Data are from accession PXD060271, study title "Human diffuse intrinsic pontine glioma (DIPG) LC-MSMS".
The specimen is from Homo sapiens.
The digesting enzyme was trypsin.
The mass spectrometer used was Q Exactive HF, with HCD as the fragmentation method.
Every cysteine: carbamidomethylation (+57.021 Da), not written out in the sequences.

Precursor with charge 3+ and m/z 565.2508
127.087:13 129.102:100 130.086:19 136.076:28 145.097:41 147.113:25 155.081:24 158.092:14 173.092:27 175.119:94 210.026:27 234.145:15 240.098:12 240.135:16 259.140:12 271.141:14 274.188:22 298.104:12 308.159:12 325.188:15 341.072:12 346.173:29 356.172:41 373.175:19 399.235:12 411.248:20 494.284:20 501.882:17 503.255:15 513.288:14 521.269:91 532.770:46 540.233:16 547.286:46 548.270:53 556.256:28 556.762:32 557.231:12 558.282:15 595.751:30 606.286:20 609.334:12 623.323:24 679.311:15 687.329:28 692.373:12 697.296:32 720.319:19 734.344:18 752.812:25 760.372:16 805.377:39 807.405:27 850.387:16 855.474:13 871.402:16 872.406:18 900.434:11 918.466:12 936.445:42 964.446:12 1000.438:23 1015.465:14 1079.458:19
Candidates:
* ATQGEQDNYEM(+15.99)HVR - 0.99
Calculated mass: 1692.7162 Da | Measured neutral mass: 1692.731 Da | Residues the ladder does not order: A1-T2, G4-Q6, D7-N8
Ion assignments:
* 136.076 = imm Y
* 145.097 = a2
* 155.081 = b2-H2O
* 158.092 = y1-NH3
* 173.092 = b2
* 175.119 = y1
* 274.188 = y2
* 411.248 = y3
* 494.284 = y4-CH4SO
* 540.233 = y8++
* 558.282 = y4
* 595.751 = y9-NH3++
* 623.323 = y5-CH4SO
* 687.329 = y5
* 697.296 = y11++
* 752.812 = y12-NH3++
* 850.387 = y6
* 900.434 = y7-CH4SO
* 1015.465 = y8-CH4SO
* 1079.458 = y8